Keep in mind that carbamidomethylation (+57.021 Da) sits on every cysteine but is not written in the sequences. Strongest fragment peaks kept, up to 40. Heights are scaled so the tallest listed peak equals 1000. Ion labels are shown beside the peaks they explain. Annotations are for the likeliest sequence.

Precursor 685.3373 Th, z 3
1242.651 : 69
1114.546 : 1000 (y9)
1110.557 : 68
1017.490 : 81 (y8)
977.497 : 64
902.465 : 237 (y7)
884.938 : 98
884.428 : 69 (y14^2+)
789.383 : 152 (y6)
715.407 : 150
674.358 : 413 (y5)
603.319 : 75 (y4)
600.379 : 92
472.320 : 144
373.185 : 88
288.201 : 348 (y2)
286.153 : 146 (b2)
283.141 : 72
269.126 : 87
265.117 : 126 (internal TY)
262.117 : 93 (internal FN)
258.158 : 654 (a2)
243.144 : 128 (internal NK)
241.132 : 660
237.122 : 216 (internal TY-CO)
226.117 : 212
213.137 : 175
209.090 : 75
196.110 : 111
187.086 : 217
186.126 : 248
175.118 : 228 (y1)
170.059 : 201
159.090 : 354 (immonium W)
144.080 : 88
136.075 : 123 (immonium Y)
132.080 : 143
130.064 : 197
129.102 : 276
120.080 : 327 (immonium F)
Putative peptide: WVTYFNKPDIDAWELR isolated at M+1 - leaning / WVTYFN[Deamidated]KPDIDAWELR - doubtful
Protein: Cytochrome c oxidase subunit 5A, mitochondrial (COX5A, P20674)
Organism: Homo sapiens
Precursor neutral mass: 2052.990 Da (M+1 peak)

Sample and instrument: Taxon: Homo sapiens. Protease for the digest: trypsin. MS/MS fragmentation: HCD.